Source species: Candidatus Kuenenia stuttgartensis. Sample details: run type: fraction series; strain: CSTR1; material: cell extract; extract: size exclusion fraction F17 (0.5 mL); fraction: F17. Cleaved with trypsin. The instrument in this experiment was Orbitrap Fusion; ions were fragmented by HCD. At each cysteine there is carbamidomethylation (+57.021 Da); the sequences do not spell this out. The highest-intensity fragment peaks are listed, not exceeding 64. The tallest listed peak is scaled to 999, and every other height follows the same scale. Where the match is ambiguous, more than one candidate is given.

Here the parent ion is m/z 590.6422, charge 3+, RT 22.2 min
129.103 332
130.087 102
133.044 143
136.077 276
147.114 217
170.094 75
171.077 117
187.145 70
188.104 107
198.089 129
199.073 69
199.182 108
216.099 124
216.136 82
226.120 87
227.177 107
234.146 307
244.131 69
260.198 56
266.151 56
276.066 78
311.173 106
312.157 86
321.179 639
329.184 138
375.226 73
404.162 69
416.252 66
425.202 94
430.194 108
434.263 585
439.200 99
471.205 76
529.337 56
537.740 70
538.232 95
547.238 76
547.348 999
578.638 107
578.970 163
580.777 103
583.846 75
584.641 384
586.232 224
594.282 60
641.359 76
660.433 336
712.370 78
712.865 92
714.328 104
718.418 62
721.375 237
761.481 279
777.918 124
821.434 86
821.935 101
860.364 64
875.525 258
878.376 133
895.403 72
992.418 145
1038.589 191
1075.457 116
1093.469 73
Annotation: 147.114 -> y1 +K; 234.146 -> y2 +S; 321.179 -> y3 +S; 434.263 -> y4 +L; 547.348 -> y5 +I; 660.433 -> y6 +I; 761.481 -> y7 +T; 875.525 -> y8 +N; 1038.589 -> y9 +Y; 583.846 -> y10²⁺ +K; 641.359 -> y11²⁺ +D; 721.375 -> y12²⁺ +C; 777.918 -> y13²⁺ +L; 821.434 -> y14²⁺ +S; 216.099 -> b2 +QS; 329.184 -> b3 +L; 895.403 -> b7; 129.103 -> y1-H2O; 130.087 -> y1-NH3; 216.136 -> y2-H2O; 416.252 -> y4-H2O; 529.337 -> y5-H2O; 712.370 -> y12-H2O²⁺; 712.865 -> y12-NH3²⁺; 198.089 -> b2-H2O; 199.073 -> b2-NH3; 311.173 -> b3-H2O; 312.157 -> b3-NH3; 471.205 -> b4-H2O; 586.232 -> b5-H2O; 714.328 -> b6-H2O; 878.376 -> b7-NH3; 439.200 -> b7-H2O²⁺; 992.418 -> b8-NH3; 1093.469 -> b9-NH3; 547.238 -> b9-NH3²⁺; 188.104 -> a2; 584.641 -> precursor-H2O³⁺; 199.182 -> int II-CO; 227.177 -> int II; 244.131 -> int DK; 276.066 -> int CD; 404.162 -> int CDK; 133.044 -> imm C(cam); 136.077 -> imm Y; 821.935 -> y14²⁺+i
Match: QSLCDKYNTIILSSK (prob. 0.99)
Theoretical neutral mass: 1768.9029 Da; Precursor error: +1.0 ppm; Intensity explained: 84%; Precursor neutral mass: 1768.905 Da; Order taken from the database: none